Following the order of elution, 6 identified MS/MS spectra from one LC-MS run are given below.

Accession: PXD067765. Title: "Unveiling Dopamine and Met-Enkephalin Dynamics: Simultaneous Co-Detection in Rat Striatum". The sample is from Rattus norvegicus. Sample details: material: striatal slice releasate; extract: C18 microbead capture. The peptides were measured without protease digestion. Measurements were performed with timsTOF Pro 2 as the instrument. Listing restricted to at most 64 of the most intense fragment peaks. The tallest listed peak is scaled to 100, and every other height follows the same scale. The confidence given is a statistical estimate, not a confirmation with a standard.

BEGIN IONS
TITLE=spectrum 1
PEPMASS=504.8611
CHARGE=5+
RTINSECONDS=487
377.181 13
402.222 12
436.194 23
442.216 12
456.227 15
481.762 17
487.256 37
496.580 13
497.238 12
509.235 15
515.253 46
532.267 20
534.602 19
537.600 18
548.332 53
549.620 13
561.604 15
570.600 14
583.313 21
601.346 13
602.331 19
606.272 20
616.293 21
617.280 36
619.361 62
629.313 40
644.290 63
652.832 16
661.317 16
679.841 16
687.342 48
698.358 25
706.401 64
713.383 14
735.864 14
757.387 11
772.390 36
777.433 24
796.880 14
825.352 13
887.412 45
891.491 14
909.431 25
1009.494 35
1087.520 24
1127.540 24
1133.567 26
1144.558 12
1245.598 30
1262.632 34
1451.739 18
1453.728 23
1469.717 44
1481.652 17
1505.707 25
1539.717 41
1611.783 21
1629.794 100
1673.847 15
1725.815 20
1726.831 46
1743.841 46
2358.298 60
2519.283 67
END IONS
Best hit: ATRGEEKDKETKNAANASASKSVK 0.99
Matched intensity: 54%
Bonds covered: 14 of 23
Protein match: Microtubule-associated protein 1B (Map1b, P15205)
Position in protein: 2303-2326
Interpreted peaks:
481.762  y10^2
487.256  a5
496.580  b13^3
497.238  b5-H2O
515.253  b5
548.332  y5
601.346  y6-H2O
602.331  y6-NH3
616.293  a6
619.361  y6
644.290  b6
687.342  b12^2
706.401  y7
735.864  b13-NH3^2
772.390  b7
777.433  y8
887.412  b8
891.491  y9
1087.520  y21-H2O^2
1127.540  b10-NH3
1144.558  b10
1245.598  b11
1469.717  b13-H2O
1611.783  b15-H2O
1629.794  b15
1725.815  b16-H2O
1726.831  b16-NH3
1743.841  b16

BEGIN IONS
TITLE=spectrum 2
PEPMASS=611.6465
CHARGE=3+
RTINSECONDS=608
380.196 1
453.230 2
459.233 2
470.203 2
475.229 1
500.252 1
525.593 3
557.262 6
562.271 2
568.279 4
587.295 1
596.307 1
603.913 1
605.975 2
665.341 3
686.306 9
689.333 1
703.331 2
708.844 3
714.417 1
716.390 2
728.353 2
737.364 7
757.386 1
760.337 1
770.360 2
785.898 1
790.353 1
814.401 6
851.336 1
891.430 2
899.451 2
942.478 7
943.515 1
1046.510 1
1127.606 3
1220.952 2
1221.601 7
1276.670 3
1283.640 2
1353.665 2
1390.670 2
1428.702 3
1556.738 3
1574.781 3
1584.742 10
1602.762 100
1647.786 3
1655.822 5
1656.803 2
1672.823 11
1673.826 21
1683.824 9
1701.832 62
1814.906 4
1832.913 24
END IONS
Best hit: IDRGDEKKGKDSSGEVL 0.99
Matched intensity: 77%
Bonds covered: 11 of 16
Interpreted peaks:
500.252  b9^2
557.262  b5
605.975  precursor-NH3^3
665.341  b12^2
686.306  b6
708.844  b13^2
728.353  b14-H2O^2
737.364  b14^2
814.401  b7
891.430  y9
942.478  b8
1127.606  b10
1276.670  y12
1574.781  a15
1584.742  b15-H2O
1602.762  b15
1673.826  a16
1683.824  b16-H2O
1701.832  b16
1832.913  precursor

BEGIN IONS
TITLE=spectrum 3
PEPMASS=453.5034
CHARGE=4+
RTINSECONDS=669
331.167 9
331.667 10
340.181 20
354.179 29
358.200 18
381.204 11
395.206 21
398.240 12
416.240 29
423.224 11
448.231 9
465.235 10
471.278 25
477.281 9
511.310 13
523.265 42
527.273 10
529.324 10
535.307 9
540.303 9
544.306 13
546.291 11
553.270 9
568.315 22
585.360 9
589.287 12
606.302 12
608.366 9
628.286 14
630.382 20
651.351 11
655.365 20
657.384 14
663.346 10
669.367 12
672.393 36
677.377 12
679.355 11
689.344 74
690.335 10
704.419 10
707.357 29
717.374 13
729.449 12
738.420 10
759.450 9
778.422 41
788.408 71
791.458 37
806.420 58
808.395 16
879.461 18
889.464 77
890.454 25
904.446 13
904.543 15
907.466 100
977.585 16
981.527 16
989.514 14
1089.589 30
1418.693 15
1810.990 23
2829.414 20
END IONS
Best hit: THRQPSVTISSKIQKT 0.90
Matched intensity: 61%
Bonds covered: 7 of 15
Protein match: Neurofilament medium polypeptide (Nefm, P12839)
Position in protein: 424-439
Interpreted peaks:
354.179  b6^2
358.200  y3-H2O
395.206  b3
416.240  int. ISSK
471.278  y4-H2O
523.265  b4
544.306  y10-NH3^2
589.287  b11-NH3^2
679.355  a6
689.344  b6-H2O
690.335  b6-NH3
704.419  y6
707.357  b6
778.422  y14-NH3^2
788.408  b7-H2O
791.458  y7
806.420  b7
879.461  a8
889.464  b8-H2O
890.454  b8-NH3
904.543  y8
907.466  b8
1089.589  b10-H2O
1810.990  precursor

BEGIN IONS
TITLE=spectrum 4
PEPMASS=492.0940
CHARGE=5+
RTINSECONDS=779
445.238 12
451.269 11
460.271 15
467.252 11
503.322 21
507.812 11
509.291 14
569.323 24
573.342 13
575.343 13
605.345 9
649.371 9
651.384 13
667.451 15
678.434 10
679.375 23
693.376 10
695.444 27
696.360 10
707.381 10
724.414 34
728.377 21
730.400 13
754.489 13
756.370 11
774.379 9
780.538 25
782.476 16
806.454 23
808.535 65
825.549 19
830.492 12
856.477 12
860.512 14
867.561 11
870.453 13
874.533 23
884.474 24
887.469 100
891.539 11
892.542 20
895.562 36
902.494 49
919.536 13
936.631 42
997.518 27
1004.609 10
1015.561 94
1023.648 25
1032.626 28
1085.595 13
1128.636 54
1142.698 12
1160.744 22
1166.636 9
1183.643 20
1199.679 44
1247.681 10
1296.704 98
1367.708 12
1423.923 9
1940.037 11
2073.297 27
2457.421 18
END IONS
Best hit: HSPSRKLILKPAIKYTRPTHL 0.99
Matched intensity: 49%
Bonds covered: 11 of 20
Protein match: Microtubule-associated protein 2 (Map2, P15146)
Position in protein: 1486-1506
Interpreted peaks:
451.269  b8-H2O^2
460.271  b8^2
467.252  y4
507.812  b9-H2O^2
573.342  int. PAIKY
605.345  y5-H2O
693.376  b6
695.444  int. PSRKLI
707.381  y6-NH3
724.414  y6
806.454  b7
870.453  y7-NH3
887.469  y7
891.539  a8
902.494  b8-NH3
919.536  b8
1015.561  y8
1032.626  b9
1128.636  y9
1142.698  b10-H2O
1160.744  b10
1199.679  y10
1296.704  y11

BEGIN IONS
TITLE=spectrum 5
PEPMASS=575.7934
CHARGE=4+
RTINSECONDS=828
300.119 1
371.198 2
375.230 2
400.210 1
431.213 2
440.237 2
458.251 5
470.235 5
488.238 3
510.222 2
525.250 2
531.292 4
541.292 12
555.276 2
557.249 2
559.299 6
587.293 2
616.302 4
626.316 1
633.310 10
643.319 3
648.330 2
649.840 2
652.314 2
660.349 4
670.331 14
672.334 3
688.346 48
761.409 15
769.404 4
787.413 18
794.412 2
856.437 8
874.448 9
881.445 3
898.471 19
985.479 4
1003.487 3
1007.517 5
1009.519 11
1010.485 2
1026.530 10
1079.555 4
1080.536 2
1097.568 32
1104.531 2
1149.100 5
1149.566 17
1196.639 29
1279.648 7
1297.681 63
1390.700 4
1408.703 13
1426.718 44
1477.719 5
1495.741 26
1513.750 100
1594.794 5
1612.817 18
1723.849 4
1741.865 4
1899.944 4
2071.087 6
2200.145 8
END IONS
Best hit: KESLTEVSETVAQHKEERLS 0.99
Matched intensity: 86%
Bonds covered: 13 of 19
Protein match: Reticulon-4 (Rtn4, Q9JK11)
Position in protein: 745-764
Interpreted peaks:
375.230  y3
400.210  int. TVAQ
431.213  int. ESLT
440.237  b4-H2O
458.251  b4
541.292  b5-H2O
559.299  b5
616.302  y5-NH3
633.310  y5
660.349  a6
670.331  b6-H2O
688.346  b6
761.409  y6
769.404  b7-H2O
787.413  b7
856.437  b8-H2O
874.448  b8
881.445  y7-NH3
898.471  y7
985.479  b9-H2O
1003.487  b9
1009.519  y8-NH3
1026.530  y8
1079.555  y9-H2O
1080.536  y9-NH3
1097.568  y9
1104.531  b10
1196.639  y10
1279.648  y11-H2O
1297.681  y11
1408.703  y12-H2O
1426.718  y12
1495.741  y13-H2O
1513.750  y13
1594.794  y14-H2O
1612.817  y14
1723.849  y15-H2O
1741.865  y15

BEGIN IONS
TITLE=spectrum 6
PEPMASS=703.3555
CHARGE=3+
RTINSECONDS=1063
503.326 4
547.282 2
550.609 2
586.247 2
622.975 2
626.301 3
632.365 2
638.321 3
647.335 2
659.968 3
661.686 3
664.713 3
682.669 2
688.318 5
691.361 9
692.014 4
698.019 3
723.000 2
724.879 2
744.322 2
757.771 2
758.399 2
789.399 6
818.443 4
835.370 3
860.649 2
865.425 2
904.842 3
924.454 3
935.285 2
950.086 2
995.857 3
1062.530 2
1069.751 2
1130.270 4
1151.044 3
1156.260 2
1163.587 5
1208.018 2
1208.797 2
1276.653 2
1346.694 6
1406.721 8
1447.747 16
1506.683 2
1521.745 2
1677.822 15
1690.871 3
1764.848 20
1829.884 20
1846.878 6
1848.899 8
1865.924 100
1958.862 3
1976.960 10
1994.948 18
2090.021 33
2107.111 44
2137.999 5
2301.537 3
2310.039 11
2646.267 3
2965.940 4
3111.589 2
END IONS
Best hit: LETSTETALTNEWEKRLS 0.99
Matched intensity: 46%
Bonds covered: 10 of 17
Interpreted peaks:
503.326  y4
632.365  y5
638.321  y10^2
744.322  b7-H2O
818.443  y6
924.454  y16-H2O^2
1346.694  y11
1447.747  y12
1677.822  y14
1764.848  y15
1848.899  y16-NH3
1865.924  y16
1976.960  y17-H2O
1994.948  y17